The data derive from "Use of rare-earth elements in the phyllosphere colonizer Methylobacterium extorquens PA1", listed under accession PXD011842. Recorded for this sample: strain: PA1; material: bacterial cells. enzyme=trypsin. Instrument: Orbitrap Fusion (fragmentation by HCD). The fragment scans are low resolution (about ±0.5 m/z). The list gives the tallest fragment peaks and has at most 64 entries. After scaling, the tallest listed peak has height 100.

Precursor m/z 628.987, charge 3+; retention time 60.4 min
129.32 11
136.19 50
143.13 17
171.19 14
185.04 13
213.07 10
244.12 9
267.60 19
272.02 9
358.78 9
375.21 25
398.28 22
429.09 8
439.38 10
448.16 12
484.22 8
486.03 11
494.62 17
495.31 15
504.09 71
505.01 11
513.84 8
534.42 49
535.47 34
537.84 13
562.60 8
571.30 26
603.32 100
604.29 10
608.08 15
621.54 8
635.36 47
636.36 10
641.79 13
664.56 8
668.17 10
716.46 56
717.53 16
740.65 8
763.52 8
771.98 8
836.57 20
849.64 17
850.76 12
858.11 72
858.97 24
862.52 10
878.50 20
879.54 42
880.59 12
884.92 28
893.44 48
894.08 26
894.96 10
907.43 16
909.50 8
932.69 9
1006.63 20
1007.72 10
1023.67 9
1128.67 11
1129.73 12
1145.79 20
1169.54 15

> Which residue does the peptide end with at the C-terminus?
The residue is arginine (R).

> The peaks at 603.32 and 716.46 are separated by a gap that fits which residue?
Peak-to-peak difference 113.14; matches leucine or isoleucine (L/I), residue mass 113.08.

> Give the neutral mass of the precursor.
1883.939 Da, i.e. (m/z − 1.00728) × 3.

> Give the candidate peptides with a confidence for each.
VAGDRESYQYLVESIR
Assignment confidence: almost certain

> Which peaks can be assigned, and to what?
immonium Y 136.19
a2+ 143.13
b2+ 171.19
y3+ 375.21
y5+ 603.32
y5+ isotope 604.29
b11++ 641.79
y6+ 716.46
y6+ isotope 717.53
y12++ 771.98
y14++ 858.11
y7-NH3+ 862.52
b8+ 878.50
y7+ 879.54
y7+ isotope 880.59
y15++ 893.44
b9+ 1006.63
b10+ 1169.54

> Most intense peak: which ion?
The peak at m/z 603.32 is the ion y5+, which here means the last 5 residues (VESIR), charge 1+.

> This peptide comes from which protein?
Ubiquinone/menaquinone biosynthesis C-methyltransferase UbiE (ubiE, A0AAX3WED8), residues 205 to 220.

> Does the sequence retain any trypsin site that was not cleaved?
Number missed: 1, directly after R5.

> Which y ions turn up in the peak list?
y3, y5, y6, y7, y12, y14 and y15.